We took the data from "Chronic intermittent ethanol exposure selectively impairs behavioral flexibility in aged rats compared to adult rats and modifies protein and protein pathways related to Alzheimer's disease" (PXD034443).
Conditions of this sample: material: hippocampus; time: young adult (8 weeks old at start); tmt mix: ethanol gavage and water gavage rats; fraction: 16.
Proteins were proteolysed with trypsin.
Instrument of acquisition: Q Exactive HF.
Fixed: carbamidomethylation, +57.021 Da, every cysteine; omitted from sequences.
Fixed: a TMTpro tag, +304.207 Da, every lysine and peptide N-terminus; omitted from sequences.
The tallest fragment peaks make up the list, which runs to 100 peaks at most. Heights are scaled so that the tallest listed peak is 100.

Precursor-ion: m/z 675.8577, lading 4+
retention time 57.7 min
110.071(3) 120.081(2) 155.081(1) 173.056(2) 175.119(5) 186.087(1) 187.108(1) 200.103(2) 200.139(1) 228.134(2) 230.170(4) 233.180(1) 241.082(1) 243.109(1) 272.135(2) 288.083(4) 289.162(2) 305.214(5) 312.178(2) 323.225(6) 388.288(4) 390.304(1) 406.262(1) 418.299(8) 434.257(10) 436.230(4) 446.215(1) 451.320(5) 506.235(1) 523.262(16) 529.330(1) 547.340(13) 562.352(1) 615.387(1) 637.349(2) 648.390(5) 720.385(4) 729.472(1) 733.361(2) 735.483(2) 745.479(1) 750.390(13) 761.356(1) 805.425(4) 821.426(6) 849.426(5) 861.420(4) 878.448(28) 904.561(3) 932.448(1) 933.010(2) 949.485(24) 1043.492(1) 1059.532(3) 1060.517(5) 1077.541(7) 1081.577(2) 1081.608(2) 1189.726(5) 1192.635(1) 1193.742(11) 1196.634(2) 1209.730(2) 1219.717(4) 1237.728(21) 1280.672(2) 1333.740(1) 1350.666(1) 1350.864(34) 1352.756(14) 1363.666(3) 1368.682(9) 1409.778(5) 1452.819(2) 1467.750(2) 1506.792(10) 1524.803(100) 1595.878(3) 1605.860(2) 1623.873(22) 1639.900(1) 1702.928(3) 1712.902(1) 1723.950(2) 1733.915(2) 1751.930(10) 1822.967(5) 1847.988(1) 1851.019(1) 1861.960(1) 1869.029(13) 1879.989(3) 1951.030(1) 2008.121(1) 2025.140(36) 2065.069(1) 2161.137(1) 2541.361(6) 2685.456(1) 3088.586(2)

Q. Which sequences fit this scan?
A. ELEEKDGDVQAGANLSFNR
How sure: secure, 99%
Runners-up: none close

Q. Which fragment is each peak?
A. 120.081 is immonium F | 173.056 is internal DG | 175.119 is y1 | 186.087 is internal AN | 200.103 is internal QA | 200.139 is internal VQ-CO | 228.134 is internal VQ | 243.109 is internal GAN | 272.135 is y2-NH3 | 288.083 is internal DGD | 289.162 is y2 | 305.214 is whole tag | 406.262 is a1 | 434.257 is b1 | 436.230 is y3 | 506.235 is y4-NH3 | 523.262 is y4 | 529.330 is b2-H2O | 547.340 is b2 | 562.352 is internal EK | 648.390 is a3 | 720.385 is internal KDGD | 733.361 is y6-NH3 | 750.390 is y6 | 805.425 is b4 | 821.426 is y7 | 861.420 is y8-NH3 | 878.448 is y8 | 949.485 is y9 | 1059.532 is y10-H2O | 1060.517 is y10-NH3 | 1077.541 is y10 | 1209.730 is a5 | 1219.717 is b5-H2O | 1237.728 is b5 | 1352.756 is b6 | 1409.778 is b7 | 1506.792 is b8-H2O | 1524.803 is b8 | 1595.878 is a9 | 1605.860 is b9-H2O | 1623.873 is b9 | 1733.915 is b10-H2O | 1751.930 is b10 | 1822.967 is b11 | 1879.989 is b12 | 1951.030 is b13 | 2065.069 is b14 | 2161.137 is b15-NH3

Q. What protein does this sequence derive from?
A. Cytoplasmic dynein 1 intermediate chain 1 (Dync1i1, Q63100), residues 257 to 275; number of other genes with the same peptide: 1.

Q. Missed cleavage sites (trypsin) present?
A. 1; cleavage was missed after K5.